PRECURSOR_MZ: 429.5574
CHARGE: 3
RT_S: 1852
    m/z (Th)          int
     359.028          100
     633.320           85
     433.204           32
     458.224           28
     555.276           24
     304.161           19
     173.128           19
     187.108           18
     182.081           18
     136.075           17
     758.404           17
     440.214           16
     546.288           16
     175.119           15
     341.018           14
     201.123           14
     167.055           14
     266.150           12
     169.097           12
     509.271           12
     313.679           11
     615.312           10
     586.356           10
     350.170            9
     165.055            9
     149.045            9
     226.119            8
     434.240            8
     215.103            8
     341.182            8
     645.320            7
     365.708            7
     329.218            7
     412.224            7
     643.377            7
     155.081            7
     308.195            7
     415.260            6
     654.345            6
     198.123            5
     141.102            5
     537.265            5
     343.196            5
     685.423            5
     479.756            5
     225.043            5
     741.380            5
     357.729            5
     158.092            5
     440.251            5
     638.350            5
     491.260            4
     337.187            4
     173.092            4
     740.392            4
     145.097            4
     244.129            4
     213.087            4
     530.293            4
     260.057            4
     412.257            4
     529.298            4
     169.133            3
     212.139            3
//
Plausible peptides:
#1 DVKDPVSIEER (prob. 99%)
Mods: none; Formula: C54H91N15O21; Matched intensity: 41%; Bonds covered: 9 of 10; Protein: Eukaryotic translation initiation factor 3 subunit B (EIF3B, P55884); Measured neutral mass: 1285.650 Da; Residues whose order the peaks leave open: D1-V2
Labelled peaks:
- 175.119: y1
- 304.161: y2
- 433.204: y3
- 546.288: y4
- 633.320: y5
- 215.103: b2
- 343.196: b3
- 458.224: b4
- 555.276: b5
- 654.345: b6
- 741.380: b7
- 158.092: y1-NH3
- 615.312: y5-H2O
- 440.214: b4-H2O
- 537.265: b5-H2O
- 187.108: a2
- 341.182: internal-KDP
- 440.251: internal-VKDP

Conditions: Sample source (organism): Homo sapiens. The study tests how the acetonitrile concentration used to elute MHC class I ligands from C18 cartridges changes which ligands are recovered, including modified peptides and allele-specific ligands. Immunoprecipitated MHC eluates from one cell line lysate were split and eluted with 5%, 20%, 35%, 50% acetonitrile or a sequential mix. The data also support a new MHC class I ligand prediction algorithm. No digest: the peptides were measured without adding a protease. Which instrument and fragmentation? Q Exactive and HCD.